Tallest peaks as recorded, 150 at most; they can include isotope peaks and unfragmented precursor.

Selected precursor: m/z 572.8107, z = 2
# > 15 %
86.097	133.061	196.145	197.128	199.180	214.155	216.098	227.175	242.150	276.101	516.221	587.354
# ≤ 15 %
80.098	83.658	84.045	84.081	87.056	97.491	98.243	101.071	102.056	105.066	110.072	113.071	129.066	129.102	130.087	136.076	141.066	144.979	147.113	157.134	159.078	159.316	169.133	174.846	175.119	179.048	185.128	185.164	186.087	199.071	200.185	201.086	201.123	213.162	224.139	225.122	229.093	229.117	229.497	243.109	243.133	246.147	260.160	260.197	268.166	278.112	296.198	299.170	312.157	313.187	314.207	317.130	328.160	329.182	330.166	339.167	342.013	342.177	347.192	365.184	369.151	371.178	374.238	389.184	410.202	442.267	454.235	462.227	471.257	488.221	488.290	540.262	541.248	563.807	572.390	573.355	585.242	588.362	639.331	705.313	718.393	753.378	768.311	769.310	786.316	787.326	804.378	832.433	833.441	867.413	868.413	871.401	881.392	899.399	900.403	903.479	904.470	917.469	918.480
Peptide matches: {"QLANMVNNLK": "99%"}
Calculated monoisotopic mass: 1143.6070 Da
Mass error: -0.2 ppm
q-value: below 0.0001
Species: Homo sapiens
Order not shown by the fragments: Q1-L2, V6-N7
Assignments: immonium Q-NH3 (84.045); immonium K-NH3 (84.081); immonium L/I (86.097); immonium N (87.056); a1 (101.071); y1-H2O (129.102); y1-NH3 (130.087); y1 (147.113); a2 (214.155); b2-H2O (224.139); b2-NH3 (225.122); b2 (242.150); y2 (260.197); int LAN (299.170); b3 (313.187); int ANM (317.130); int VNN (328.160); int NNL (342.177); y3 (374.238); b4-NH3 (410.202); y4-NH3 (471.257); b5-H2O (540.262); b5-NH3 (541.248); prec-H2O++ (563.807); y5 (587.354); y5 iso1 (588.362); b6-H2O (639.331); y6 (718.393); b7-H2O (753.378); y7 (832.433); y7 iso1 (833.441); b8-H2O (867.413); b8-H2O iso1 (868.413); y8 (903.479)

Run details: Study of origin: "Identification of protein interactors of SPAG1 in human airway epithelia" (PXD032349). Species: Homo sapiens. The digesting enzyme was trypsin. Instrument: Q Exactive HF; fragmentation: HCD.